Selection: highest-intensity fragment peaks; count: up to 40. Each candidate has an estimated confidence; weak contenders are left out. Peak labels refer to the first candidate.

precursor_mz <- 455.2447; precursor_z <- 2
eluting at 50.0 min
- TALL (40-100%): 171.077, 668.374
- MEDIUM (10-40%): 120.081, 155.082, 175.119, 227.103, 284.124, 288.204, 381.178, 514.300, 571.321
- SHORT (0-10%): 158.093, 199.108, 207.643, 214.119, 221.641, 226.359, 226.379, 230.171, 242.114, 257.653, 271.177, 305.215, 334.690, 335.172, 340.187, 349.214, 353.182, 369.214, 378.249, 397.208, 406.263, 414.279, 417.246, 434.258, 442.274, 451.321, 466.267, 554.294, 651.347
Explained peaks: 175.12 (y1); 288.20 (y2); 417.25 (y3); 514.30 (y4); 257.65 (y4++); 571.32 (y5); 668.37 (y6); 334.69 (y6++); 171.08 (b2); 242.11 (b3); 158.09 (y1-NH3); 271.18 (y2-NH3); 554.29 (y5-NH3); 651.35 (y6-NH3); 214.12 (a3); 155.08 (int(PG)); 199.11 (int(PE-CO)); 227.10 (int(PE)); 284.12 (int(GPE)); 340.19 (int(PEI)); 381.18 (int(PGPE)); 397.21 (int(GPEI))
Proposed peptides: {"[Acetyl]-AGAPGPEIR": "99%"}
Calculated monoisotopic mass: 908.4716 Da
Matched intensity: 78%
Cleavages seen: 7 of 8
Neutral mass: 908.475 Da
Residues whose order the peaks leave open: A1-G2

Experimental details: The sample was prepared from Rattus norvegicus. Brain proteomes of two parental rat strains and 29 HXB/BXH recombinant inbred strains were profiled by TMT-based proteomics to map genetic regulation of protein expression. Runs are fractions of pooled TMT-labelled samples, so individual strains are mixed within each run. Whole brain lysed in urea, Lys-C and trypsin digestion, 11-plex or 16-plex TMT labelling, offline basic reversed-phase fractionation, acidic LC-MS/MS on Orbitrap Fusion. Sample details: material: whole brain. Protein cleavage by trypsin. Which instrument and fragmentation? Orbitrap Fusion and HCD.